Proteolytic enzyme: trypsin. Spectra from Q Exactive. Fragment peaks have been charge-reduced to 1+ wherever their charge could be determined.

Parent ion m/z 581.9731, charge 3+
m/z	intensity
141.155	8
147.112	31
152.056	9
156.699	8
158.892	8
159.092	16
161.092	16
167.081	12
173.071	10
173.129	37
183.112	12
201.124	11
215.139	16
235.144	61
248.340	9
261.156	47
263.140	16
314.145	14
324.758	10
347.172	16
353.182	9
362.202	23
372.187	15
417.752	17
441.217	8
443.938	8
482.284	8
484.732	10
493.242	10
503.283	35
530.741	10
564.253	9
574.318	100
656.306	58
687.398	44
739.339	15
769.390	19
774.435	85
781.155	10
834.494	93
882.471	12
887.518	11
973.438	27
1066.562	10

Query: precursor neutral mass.
Result 1742.897 Da; calc: (m/z − 1.00728) × 3.

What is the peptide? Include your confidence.
VYSLTNPSLLYMSQK
Reliability: 0.99

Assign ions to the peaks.
147.112 y1+, 362.202 y3+, 493.242 y4+, 656.306 y5+, 769.390 y6+, 882.471 y7+, 1066.562 y9+, 263.140 b2+, 235.144 a2+